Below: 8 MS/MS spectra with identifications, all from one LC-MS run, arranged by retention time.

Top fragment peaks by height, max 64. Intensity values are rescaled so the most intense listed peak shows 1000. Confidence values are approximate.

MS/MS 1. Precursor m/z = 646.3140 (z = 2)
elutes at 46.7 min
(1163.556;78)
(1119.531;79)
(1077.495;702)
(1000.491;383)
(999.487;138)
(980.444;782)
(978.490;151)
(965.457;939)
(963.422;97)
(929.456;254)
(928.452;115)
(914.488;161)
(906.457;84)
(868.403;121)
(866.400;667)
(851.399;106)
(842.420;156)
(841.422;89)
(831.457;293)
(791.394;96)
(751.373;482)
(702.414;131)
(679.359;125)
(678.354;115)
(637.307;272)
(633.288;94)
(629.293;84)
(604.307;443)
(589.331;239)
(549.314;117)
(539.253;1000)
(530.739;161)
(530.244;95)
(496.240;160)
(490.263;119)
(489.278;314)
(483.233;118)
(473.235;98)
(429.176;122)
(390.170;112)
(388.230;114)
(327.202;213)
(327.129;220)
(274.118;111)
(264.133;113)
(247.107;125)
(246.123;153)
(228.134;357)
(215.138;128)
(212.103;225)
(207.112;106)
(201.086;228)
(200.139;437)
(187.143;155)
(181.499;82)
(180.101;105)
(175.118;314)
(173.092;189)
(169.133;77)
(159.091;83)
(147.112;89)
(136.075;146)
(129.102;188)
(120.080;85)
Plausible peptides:
1. LTPNDFDTAAAR [very likely]
Chemical formula: C55H86N16O20 | Monoisotopic mass: 1290.6204 Da | Source protein: Adaptin c-terminal domain-containing protein (TGME49_272600, S8F1V8) | Observed mass: 1290.613 Da | Residues whose order the peaks leave open: L1-T2
Peaks accounted for: 175.118 y1, 388.230 y4, 489.278 y5, 604.307 y6, 751.373 y7, 866.400 y8, 980.444 y9, 1077.495 y10, 539.253 y10^2, 215.138 b2, 963.422 y9-NH3, 530.244 y10-H2O^2, 530.739 y10-NH3^2, 187.143 a2, 637.307 prec-H2O^2, 173.092 internal TA, 212.103 internal PN, 327.129 internal PND, 120.080 F immonium
Looks chimeric with: AEIM[+15.9949]EIVQQSK (2+), giving 147.112 y1, 201.086 b2, 490.263 y4, 589.331 y5, 702.414 y6, 831.457 y7, 978.490 y8

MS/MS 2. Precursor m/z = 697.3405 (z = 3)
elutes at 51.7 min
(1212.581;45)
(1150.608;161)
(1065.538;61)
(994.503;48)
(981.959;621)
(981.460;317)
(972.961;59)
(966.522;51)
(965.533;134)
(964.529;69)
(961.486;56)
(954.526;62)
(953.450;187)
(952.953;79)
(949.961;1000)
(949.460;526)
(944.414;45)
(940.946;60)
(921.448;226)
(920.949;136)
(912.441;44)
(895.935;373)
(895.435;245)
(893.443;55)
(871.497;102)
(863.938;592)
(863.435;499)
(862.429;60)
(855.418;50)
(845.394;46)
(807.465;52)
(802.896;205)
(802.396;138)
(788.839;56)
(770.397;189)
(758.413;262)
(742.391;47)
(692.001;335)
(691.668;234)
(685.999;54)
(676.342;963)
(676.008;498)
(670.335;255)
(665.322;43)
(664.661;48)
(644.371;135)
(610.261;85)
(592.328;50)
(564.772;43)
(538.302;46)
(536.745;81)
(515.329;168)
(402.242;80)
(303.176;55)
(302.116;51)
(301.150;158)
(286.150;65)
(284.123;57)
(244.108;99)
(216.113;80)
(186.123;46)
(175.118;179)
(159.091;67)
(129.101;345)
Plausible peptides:
1. KGDWGNREEM[+15.9949]INELVQR [near certain]
Chemical formula: C87H140N28O30S | Monoisotopic mass: 2089.0011 Da | Source protein: Ribosomal protein RPL7 (RPL7, A0A125YUF7) | Observed mass: 2089.000 Da | Residues whose order the peaks leave open: G5-E9
Peaks accounted for: 175.118 y1, 303.176 y2, 402.242 y3, 515.329 y4, 644.371 y5, 758.413 y6, 871.497 y7, 802.396 y13^2, 895.435 y14^2, 952.953 y15^2, 981.460 y16^2, 186.123 b2, 301.150 b3, 536.745 b9^2, 610.261 b10^2, 286.150 y2-NH3, 770.397 y13-CH4SO^2, 863.435 y14-CH4SO^2, 920.949 y15-CH4SO^2, 949.460 y16-CH4SO^2, 284.123 b3-NH3, 676.008 prec-CH4SO^3, 691.668 prec-NH3^3, 159.091 W immonium, 676.342 prec-CH4SO^3 M+1, 692.001 prec-NH3^3 M+1, 802.896 y13^2 M+1, 863.938 y14-CH4SO^2 M+1, 895.935 y14^2 M+1, 921.448 y15-CH4SO^2 M+1, 949.961 y16-CH4SO^2 M+1, 981.959 y16^2 M+1

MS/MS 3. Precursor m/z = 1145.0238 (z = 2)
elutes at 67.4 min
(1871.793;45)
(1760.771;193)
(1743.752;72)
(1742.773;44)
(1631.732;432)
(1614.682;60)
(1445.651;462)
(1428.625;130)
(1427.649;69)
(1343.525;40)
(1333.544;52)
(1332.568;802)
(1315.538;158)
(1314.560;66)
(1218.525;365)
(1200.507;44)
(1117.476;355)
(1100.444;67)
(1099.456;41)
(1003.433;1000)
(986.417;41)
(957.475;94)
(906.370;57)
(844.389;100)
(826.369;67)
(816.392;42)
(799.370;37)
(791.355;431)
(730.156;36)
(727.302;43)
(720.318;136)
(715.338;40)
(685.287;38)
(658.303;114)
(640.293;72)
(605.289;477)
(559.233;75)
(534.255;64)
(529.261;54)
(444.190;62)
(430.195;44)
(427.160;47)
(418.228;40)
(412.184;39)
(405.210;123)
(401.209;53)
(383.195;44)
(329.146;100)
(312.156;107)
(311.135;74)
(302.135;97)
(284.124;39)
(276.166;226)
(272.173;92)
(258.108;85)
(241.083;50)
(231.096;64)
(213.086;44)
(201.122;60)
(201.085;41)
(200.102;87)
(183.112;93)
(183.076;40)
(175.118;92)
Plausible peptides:
1. VTEAQEWLNTNPDADAEETR [very likely]
Chemical formula: C95H145N27O39 | Monoisotopic mass: 2288.0193 Da | Source protein: Chaperonin protein BiP (TGME49_311720, A0A125YJG5) | Observed mass: 2288.033 Da | Residues whose order the peaks leave open: V1-T2, E3-A4
Peaks accounted for: 175.118 y1, 276.166 y2, 405.210 y3, 534.255 y4, 605.289 y5, 720.318 y6, 791.355 y7, 906.370 y8, 1003.433 y9, 1117.476 y10, 559.233 y10^2, 1218.525 y11, 1332.568 y12, 1445.651 y13, 1631.732 y14, 1760.771 y15, 201.122 b2, 401.209 b4, 529.261 b5, 658.303 b6, 844.389 b7, 957.475 b8, 986.417 y9-NH3, 1099.456 y10-H2O, 1100.444 y10-NH3, 1200.507 y11-H2O, 1314.560 y12-H2O, 1315.538 y12-NH3, 1427.649 y13-H2O, 1428.625 y13-NH3, 1614.682 y14-NH3, 1742.773 y15-H2O, 1743.752 y15-NH3, 1871.793 y16-NH3, 183.112 b2-H2O, 312.156 b3-H2O, 383.195 b4-H2O, 640.293 b6-H2O, 826.369 b7-H2O, 816.392 a7, 183.076 internal EA-H2O, 200.102 internal AQ, 201.085 internal EA, 213.086 internal PD, 231.096 internal TE, 258.108 internal QE, 284.124 internal PDA, 302.135 internal TEA, 311.135 internal EAQ-H2O, 329.146 internal EAQ, 430.195 internal TEAQ, 444.190 internal QEW

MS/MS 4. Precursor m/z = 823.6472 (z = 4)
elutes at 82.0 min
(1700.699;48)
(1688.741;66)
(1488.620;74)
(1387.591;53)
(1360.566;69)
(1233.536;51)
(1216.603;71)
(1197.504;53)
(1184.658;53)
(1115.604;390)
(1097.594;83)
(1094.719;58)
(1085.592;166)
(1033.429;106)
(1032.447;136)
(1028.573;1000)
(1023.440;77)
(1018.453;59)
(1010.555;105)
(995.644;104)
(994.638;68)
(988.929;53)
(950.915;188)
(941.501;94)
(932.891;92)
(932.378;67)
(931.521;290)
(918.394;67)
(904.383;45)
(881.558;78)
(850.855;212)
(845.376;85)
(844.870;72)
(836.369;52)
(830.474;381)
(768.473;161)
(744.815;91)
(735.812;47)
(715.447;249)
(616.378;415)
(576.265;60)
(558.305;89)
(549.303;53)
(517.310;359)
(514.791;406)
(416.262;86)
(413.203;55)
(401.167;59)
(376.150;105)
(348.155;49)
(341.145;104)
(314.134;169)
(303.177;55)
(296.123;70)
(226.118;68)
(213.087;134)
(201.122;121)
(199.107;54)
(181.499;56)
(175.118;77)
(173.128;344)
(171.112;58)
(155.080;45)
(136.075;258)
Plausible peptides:
1. TVGPADYDEERPEQTPDYLSPTDVVTLQR [near certain]
Chemical formula: C142H219N37O53 | Monoisotopic mass: 3290.5579 Da | Source protein: Rhoptry neck protein RON5 (RON5, S8ERS3) | Observed mass: 3290.560 Da | Residues whose order the peaks leave open: T1-V2, G3-R11, P12-T15, P16-D17
Peaks accounted for: 175.118 y1, 303.177 y2, 416.262 y3, 517.310 y4, 616.378 y5, 715.447 y6, 830.474 y7, 931.521 y8, 1028.573 y9, 514.791 y9^2, 1115.604 y10, 558.305 y10^2, 201.122 b2, 1233.536 b11, 1688.741 b15, 844.870 b15^2, 950.915 b17^2, 1032.447 b18^2, 1010.555 y9-H2O, 1097.594 y10-H2O, 549.303 y10-H2O^2, 836.369 b15-NH3^2, 1023.440 b18-H2O^2, 173.128 a2, 155.080 internal GP, 171.112 internal TP-CO, 199.107 internal TP, 213.087 internal PD, 226.118 internal GPA, 296.123 internal TPD-H2O, 314.134 internal TPD, 341.145 internal GPAD, 376.150 internal PDY, 401.167 internal SPTD, 413.203 internal PTDV, 576.265 internal PDYLS, 136.075 Y immonium, 845.376 b15^2 M+1

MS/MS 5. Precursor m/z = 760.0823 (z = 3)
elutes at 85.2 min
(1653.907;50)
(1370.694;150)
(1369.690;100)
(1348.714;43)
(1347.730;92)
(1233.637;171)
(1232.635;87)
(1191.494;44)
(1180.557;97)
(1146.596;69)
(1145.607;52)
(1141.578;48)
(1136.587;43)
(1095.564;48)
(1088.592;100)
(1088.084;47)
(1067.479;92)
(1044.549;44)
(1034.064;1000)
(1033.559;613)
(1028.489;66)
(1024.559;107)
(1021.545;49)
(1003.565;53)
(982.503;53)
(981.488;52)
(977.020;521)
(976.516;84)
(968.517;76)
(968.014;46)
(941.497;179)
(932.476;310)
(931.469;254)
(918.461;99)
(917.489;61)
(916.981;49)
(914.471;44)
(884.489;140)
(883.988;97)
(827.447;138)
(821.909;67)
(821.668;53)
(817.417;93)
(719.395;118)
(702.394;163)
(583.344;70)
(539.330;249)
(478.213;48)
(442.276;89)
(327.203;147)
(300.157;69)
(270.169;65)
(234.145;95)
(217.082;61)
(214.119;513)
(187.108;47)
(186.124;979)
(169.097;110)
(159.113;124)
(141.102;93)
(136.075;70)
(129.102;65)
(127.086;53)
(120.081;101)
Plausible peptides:
1. NVIADIGLLHSTIPDLKEDSK [near certain]
Chemical formula: C100H168N26O34 | Monoisotopic mass: 2277.2216 Da | Source protein: Sin3-associated polypeptide SAP18 (SAP18, S8F3I3) | Observed mass: 2277.225 Da | Residues whose order the peaks leave open: N1-V2, A4-L9, P14-D15, L16-K17, E18-D19, S20-K21
Peaks accounted for: 234.145 y2, 478.213 y4, 719.395 y6, 931.469 y8, 1044.549 y9, 1145.607 y10, 1232.635 y11, 1369.690 y12, 976.516 y18^2, 214.119 b2, 327.203 b3, 129.102 y1-H2O, 932.476 y17-NH3^2, 968.014 y18-NH3^2, 1024.559 y19-NH3^2, 186.124 a2, 300.157 internal IAD, 968.517 y18-NH3^2 M+1, 1370.694 y12 M+1

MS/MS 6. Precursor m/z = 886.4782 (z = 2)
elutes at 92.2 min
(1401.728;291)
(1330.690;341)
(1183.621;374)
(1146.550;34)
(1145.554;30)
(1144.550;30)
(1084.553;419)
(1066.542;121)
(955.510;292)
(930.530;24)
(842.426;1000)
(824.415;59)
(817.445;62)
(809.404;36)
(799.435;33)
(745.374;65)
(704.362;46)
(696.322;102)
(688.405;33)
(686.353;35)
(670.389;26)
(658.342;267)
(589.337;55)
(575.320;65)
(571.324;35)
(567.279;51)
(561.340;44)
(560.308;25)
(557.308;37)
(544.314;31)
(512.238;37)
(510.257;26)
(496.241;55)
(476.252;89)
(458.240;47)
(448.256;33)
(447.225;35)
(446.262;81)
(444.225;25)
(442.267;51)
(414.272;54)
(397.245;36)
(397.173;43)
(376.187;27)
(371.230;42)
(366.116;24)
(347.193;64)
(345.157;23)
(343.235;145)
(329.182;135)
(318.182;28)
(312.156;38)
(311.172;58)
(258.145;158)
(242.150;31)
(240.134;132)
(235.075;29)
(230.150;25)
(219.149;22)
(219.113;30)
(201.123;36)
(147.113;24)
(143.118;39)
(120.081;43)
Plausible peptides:
1. LSGIAFVELPSPDVAEK [near certain]
Chemical formula: C81H130N18O26 | Monoisotopic mass: 1770.9404 Da | Source protein: RNA recognition motif-containing protein (TGME49_236540, S8EZK4) | Observed mass: 1770.942 Da | Residues whose order the peaks leave open: L1-S2, P12-D13, A15-E16
Peaks accounted for: 147.113 y1, 347.193 y3, 446.262 y4, 658.342 y6, 745.374 y7, 842.426 y8, 955.510 y9, 1084.553 y10, 1183.621 y11, 1330.690 y12, 1401.728 y13, 201.123 b2, 258.145 b3, 371.230 b4, 442.267 b5, 589.337 b6, 688.405 b7, 817.445 b8, 930.530 b9, 329.182 y3-H2O, 824.415 y8-H2O, 1066.542 y10-H2O, 240.134 b3-H2O, 571.324 b6-H2O, 670.389 b7-H2O, 799.435 b8-H2O, 230.150 a3, 343.235 a4, 414.272 a5, 561.340 a6, 219.113 internal AF, 242.150 internal GIA, 312.156 internal PDV, 318.182 internal AFV, 376.187 internal FVE, 397.173 internal PSPD, 447.225 internal AFVE, 496.241 internal PSPDV, 512.238 internal PDVAE, 567.279 internal PSPDVA, 120.081 F immonium
Looks chimeric with: SM[+15.9949]MIM[+15.9949]TSFIADTFDK (2+), giving 235.075 b2, 366.116 b3, 510.257 y4, 696.322 y6, 809.404 y7, 1144.550 y10

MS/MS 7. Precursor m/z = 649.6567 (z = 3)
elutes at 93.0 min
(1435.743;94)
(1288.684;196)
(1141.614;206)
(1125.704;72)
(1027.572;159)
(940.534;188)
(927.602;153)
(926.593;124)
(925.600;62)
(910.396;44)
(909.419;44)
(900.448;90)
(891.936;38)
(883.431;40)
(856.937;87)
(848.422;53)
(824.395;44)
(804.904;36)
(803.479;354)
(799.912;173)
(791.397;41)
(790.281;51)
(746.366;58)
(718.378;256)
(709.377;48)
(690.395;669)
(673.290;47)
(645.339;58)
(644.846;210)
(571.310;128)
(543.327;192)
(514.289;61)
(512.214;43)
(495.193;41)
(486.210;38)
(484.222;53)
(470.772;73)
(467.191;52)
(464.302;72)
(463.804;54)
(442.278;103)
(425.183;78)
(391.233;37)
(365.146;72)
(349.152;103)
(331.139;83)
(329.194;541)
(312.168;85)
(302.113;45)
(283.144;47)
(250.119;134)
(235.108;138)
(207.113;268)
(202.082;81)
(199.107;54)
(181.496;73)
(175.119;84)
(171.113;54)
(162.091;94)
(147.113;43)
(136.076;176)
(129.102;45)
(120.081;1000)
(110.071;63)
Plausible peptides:
1. FSNYFFNSHIFTIPGR [near certain]
Chemical formula: C94H127N23O23 | Monoisotopic mass: 1945.9475 Da | Source protein: RNA helicase (TGME49_312280, A0A125YKC6) | Observed mass: 1945.948 Da | Residues whose order the peaks leave open: P14-G15
Peaks accounted for: 175.119 y1, 329.194 y3, 442.278 y4, 543.327 y5, 690.395 y6, 803.479 y7, 940.534 y8, 470.772 y8^2, 1027.572 y9, 514.289 y9^2, 1141.614 y10, 571.310 y10^2, 1288.684 y11, 644.846 y11^2, 1435.743 y12, 718.378 y12^2, 799.912 y13^2, 856.937 y14^2, 900.448 y15^2, 235.108 b2, 349.152 b3, 512.214 b4, 312.168 y3-NH3, 709.377 y12-H2O^2, 791.397 y13-NH3^2, 848.422 y14-NH3^2, 891.936 y15-NH3^2, 331.139 b3-H2O, 495.193 b4-NH3, 207.113 a2, 484.222 a4, 202.082 internal SN, 365.146 internal SNY, 425.183 internal NYF, 486.210 internal FNSH, 110.071 H immonium, 120.081 F immonium, 136.076 Y immonium

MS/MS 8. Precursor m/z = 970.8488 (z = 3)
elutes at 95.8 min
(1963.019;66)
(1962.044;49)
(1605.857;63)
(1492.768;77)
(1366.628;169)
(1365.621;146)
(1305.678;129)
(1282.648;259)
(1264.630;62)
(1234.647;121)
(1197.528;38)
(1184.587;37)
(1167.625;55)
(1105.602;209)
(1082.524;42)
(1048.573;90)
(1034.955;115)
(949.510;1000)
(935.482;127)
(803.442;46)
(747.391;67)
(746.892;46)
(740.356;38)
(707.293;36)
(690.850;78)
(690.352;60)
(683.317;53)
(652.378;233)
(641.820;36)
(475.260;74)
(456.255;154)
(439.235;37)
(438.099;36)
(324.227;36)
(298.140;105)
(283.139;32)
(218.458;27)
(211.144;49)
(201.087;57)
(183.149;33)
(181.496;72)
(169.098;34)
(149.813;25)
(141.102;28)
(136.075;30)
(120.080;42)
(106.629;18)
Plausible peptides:
1. EAFPDRPLLQDPLLAEGVPAEPVPPSR [very likely]
Chemical formula: C132H208N34O40 | Monoisotopic mass: 2909.5287 Da | Source protein: Serine/threonine-protein phosphatase PGAM5, mitochondrial (TGME49_222910, S8GJQ9) | Observed mass: 2909.525 Da | Residues whose order the peaks leave open: E1-A2, F3-Q10, P19-E21, P22-V23, P24-R27
Peaks accounted for: 456.255 y4, 652.378 y6, 949.510 y9, 475.260 y9^2, 1048.573 y10, 1105.602 y11, 1234.647 y12, 1305.678 y13, 201.087 b2, 1167.625 b10, 1282.648 b11, 641.820 b11^2, 690.352 b12^2, 1492.768 b13, 746.892 b13^2, 1605.857 b14, 803.442 b14^2, 1962.044 b18, 439.235 y4-NH3, 1264.630 b11-H2O, 141.102 internal PA-CO, 169.098 internal PA, 183.149 internal PL-CO, 211.144 internal PL, 298.140 internal PAE, 324.227 internal PLL, 120.080 F immonium, 690.850 b12^2 M+1, 747.391 b13^2 M+1

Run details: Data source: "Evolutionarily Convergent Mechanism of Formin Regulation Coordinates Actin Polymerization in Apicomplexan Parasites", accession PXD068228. Species of origin: Toxoplasma gondii ME49. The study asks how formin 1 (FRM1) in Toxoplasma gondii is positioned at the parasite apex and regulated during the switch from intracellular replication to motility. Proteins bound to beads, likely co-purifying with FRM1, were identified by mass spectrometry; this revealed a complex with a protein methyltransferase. The peptides result from digestion with trypsin. Acquisition instrument: Orbitrap Eclipse.